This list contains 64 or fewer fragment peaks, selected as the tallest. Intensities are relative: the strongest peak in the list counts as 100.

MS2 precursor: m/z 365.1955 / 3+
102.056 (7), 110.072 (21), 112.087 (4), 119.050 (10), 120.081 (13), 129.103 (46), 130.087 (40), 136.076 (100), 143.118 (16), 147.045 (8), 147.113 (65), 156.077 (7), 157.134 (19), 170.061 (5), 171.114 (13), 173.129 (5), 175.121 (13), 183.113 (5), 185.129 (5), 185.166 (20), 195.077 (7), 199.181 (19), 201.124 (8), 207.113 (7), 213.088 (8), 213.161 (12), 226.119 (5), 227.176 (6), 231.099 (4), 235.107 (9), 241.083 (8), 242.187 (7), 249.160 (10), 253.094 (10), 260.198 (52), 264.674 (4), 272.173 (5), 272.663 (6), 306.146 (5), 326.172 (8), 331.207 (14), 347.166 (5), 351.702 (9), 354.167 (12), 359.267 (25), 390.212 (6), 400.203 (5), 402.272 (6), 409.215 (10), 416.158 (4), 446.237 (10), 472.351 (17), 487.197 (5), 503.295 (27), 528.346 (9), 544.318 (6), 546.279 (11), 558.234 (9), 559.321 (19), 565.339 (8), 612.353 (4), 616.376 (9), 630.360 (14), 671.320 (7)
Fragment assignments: 136.076 (imm(Y)), 147.113 (y1+), 260.198 (y2+), 129.103 (y1-H2O+), 130.087 (y1-NH3+), 110.072 (imm(H)), 249.160 (a2+), 409.215 (y7++), 351.702 (y6++), 565.339 (y5+), 242.187 (y2-H2O+), 402.272 (y4+), 306.146 (int YAA), 487.197 (int DHYA), 416.158 (int DHY)
Top hit: YIDHYAAIK
Est. probability: 0.99
PTMs: none; Calculated mass: 1092.5604 Da; Bond coverage: 6 of 8; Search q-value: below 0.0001; Organism: Homo sapiens; Neutral mass: 1092.565 Da; Residues the ladder does not order: Y1-I2

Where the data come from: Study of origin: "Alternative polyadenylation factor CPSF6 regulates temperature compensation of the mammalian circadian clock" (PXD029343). Material from Homo sapiens was analysed. Sample conditions: strain: U-2 OS; material: cells. Proteins were cut into peptides with trypsin. Fragmentation: HCD; instrument: Q Exactive HF.